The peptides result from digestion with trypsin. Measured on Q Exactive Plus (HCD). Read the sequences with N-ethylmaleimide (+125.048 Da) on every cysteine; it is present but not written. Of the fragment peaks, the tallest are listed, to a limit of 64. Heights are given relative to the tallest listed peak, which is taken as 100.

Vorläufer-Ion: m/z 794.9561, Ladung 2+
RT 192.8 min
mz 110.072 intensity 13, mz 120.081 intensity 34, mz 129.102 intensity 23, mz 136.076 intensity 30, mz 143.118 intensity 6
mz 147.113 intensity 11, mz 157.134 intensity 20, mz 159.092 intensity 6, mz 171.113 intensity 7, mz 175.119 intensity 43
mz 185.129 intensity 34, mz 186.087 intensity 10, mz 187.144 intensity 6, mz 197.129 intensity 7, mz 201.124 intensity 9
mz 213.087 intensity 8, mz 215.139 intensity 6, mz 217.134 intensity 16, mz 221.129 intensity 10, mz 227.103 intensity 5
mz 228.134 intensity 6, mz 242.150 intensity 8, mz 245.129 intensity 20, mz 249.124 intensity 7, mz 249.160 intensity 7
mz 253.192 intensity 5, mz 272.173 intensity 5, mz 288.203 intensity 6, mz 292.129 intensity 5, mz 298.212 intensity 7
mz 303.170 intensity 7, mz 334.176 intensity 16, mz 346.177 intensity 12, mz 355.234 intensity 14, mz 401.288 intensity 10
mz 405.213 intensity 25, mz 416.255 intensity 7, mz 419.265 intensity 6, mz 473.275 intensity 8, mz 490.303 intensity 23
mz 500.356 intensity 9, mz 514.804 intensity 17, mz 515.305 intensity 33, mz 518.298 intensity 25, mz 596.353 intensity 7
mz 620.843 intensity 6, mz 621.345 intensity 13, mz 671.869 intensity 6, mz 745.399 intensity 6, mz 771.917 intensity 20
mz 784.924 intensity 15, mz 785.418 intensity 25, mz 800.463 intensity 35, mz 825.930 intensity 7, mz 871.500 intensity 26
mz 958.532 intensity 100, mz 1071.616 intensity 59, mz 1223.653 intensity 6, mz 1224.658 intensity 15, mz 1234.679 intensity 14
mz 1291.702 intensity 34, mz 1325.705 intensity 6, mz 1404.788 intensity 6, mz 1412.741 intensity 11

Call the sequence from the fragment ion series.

Charge 2+ and m/z 794.9561 put the neutral mass of the precursor at 1587.898 Da.

The y ladder begins at 19.018 (water plus a proton) and is read from the C-terminus:
y1 175.119: +156.101 = R
y2 288.203: +113.084 = L/I
y3 401.288: +113.085 = L/I
y4 500.356: +99.068 = V
y 800.463: +300.107 = a mass that would fit H + Y, or N + W
y 871.500: +71.037 = A
y 958.532: +87.032 = S
y 1071.616: +113.084 = L/I
y 1234.679: +163.063 = Y
y 1291.702: +57.023 = G
y 1404.788: +113.086 = L/I
Last y ion to MH+: 184.12 = a mass that would fit A + L/I

With a proton (1.007) as the starting point, the b ladder from the N-terminus reads:
b2 185.129: +184.122 = a mass that would fit A + L/I
b3 298.212: +113.083 = L/I
b4 355.234: +57.022 = G
b5 518.298: +163.064 = Y

Partial sequence: (184.122 Da)LGYLSA(300.107 Da)VLLR. Mass does not tell L from I, so L stands for either.

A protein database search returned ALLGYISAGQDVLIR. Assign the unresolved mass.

184.122: AL, 184.121 by calculation
300.107: GQD, 300.107 by calculation
Whole peptide: calculated 1587.898 Da, measured 1587.898.

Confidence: 99%
Peak labels:
136.076 → imm(Y)
143.118 → internal LG-CO
157.134 → a2
171.113 → internal LG
175.119 → y1
185.129 → b2
186.087 → internal GQ
201.124 → internal IS
288.203 → y2
298.212 → b3
334.176 → internal LGY
355.234 → b4
401.288 → y3
490.303 → a5
500.356 → y4
518.298 → b5
800.463 → y7
871.500 → y8
958.532 → y9
1071.616 → y10
1234.679 → y11
1291.702 → y12
1404.788 → y13